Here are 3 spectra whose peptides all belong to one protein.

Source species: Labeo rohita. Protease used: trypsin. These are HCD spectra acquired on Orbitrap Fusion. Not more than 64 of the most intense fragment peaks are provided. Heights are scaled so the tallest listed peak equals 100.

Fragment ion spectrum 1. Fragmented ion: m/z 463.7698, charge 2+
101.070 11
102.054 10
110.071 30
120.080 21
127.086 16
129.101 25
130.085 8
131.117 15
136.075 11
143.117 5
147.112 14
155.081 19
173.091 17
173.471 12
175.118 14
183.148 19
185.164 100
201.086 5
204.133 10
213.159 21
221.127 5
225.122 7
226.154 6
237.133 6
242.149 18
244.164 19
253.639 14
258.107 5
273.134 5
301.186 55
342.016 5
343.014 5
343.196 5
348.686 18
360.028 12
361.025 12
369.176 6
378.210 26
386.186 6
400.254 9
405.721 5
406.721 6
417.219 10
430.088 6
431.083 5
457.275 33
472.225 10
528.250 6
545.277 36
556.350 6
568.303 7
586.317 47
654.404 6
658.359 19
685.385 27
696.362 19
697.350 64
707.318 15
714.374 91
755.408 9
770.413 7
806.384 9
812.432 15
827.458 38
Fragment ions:
147.112,y1 +K
244.164,y2 +P
301.186,y3 +G
400.254,y4 +V
457.275,y5 +G
586.317,y6 +E
714.374,y7 +Q
827.458,y8 +L
213.159,b2 +VL
129.101,y1-H2O
130.085,y1-NH3
226.154,y2-H2O
568.303,y6-H2O
696.362,y7-H2O
697.350,y7-NH3
348.686,y7-H2O^2
405.721,y8-NH3^2
185.164,a2
127.086,internal GP-CO
155.081,internal GP
242.149,internal LQ
258.107,internal QE
101.070,Q immonium
102.054,E immonium
Likeliest peptide: VLQEGVGPK (99%)

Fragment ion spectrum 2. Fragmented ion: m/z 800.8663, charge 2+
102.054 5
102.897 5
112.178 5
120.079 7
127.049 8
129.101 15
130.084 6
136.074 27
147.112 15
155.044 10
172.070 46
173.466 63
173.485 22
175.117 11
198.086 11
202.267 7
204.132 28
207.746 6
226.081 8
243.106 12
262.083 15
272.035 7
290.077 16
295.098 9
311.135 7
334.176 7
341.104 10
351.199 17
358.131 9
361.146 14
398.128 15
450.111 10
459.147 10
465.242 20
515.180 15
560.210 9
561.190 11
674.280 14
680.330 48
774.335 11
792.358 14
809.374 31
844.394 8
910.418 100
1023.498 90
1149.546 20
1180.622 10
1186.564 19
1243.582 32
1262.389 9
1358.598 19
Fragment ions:
147.112,y1 +K
204.132,y2 +G
351.199,y3 +F
465.242,y4 +N
680.330,y6 +SQ
809.374,y7 +E
910.418,y8 +T
1023.498,y9 +L
1186.564,y10 +Y
1243.582,y11 +G
1358.598,y12 +D
172.070,b2 +GN
243.106,b3 +A
358.131,b4 +D
129.101,y1-H2O
130.084,y1-NH3
334.176,y3-NH3
155.044,b2-NH3
226.081,b3-NH3
341.104,b4-NH3
398.128,b5-NH3
560.210,b6-H2O
561.190,b6-NH3
774.335,b8-H2O
102.054,E immonium
120.079,F immonium
136.074,Y immonium
Likeliest peptide: GNADGYLTESQNFGK (99%)

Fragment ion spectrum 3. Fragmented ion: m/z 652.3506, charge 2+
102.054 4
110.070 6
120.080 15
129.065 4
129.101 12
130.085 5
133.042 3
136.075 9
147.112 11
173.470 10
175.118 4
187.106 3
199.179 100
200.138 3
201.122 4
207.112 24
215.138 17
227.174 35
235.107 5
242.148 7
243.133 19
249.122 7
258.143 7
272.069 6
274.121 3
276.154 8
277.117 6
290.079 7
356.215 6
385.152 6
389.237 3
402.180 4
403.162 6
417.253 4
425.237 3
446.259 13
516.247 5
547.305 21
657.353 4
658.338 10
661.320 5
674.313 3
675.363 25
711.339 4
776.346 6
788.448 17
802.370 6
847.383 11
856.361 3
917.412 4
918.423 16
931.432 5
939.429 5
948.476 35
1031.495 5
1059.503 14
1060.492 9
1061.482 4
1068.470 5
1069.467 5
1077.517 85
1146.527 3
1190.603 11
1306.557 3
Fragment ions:
147.112,y1 +K
276.154,y2 +E
389.237,y3 +I
446.259,y4 +G
547.305,y5 +T
675.363,y6 +Q
788.448,y7 +I
948.476,y8 +C[Carbamidomethyl]
1077.517,y9 +E
1190.603,y10 +I
227.174,b2 +II
356.215,b3 +E
516.247,b4 +C[Carbamidomethyl]
129.101,y1-H2O
130.085,y1-NH3
258.143,y2-H2O
657.353,y6-H2O
658.338,y6-NH3
1059.503,y9-H2O
1060.492,y9-NH3
199.179,a2
242.148,internal IQ
272.069,internal EC[Carbamidomethyl]-H2O
274.121,internal C[Carbamidomethyl]I
290.079,internal EC[Carbamidomethyl]
385.152,internal IEC[Carbamidomethyl]-H2O
402.180,internal C[Carbamidomethyl]IQ
403.162,internal IEC[Carbamidomethyl]
102.054,E immonium
133.042,C(cam) immonium
Likeliest peptide: IIEC[Carbamidomethyl]IQTGIEK (99%)
Looks chimeric with: IEFEEC[Carbamidomethyl]DIAADEDNRK [z=3] - b2 243.133, y3 417.253, y5 661.320, y6 776.346, y7 847.383, y8 918.423, y10 1146.527, y11 1306.557

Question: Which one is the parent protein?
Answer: Trifunctional enzyme subunit alpha, mitochondrial (ROHU_016345, A0A498NKM0).

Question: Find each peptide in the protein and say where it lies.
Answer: IIECIQTGIEK (274-284), GNADGYLTESQNFGK (285-299), VLQEGVGPK (531-539).

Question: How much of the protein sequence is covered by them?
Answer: 35 out of 733 residues (5%).